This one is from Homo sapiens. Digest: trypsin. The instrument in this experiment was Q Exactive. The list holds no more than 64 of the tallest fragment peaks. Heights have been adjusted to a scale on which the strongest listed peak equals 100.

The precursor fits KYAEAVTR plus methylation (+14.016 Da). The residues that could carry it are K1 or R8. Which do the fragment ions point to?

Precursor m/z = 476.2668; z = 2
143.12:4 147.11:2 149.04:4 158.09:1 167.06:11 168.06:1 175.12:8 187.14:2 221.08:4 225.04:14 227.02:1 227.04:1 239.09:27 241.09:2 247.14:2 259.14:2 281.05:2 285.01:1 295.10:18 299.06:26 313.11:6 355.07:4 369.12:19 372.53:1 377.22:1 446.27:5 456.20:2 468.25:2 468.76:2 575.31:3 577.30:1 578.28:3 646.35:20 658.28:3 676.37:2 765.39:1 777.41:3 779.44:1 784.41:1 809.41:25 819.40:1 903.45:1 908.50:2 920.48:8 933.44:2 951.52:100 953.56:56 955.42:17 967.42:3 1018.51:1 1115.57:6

Localization to K1 is in line with y1 at 175.12, y6 at 646.35 and y7 at 809.41; localization to R8 is not. The residue carrying it is K1: K(me)YAEAVTR.

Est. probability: 90%
Ions assigned: 158.09: y1-NH3 | 175.12: y1 | 259.14: y2-NH3 | 377.22: b3 | 446.27: y4 | 575.31: y5 | 577.30: b5 | 646.35: y6 | 676.37: b6 | 777.41: b7 | 809.41: y7 | 951.52: p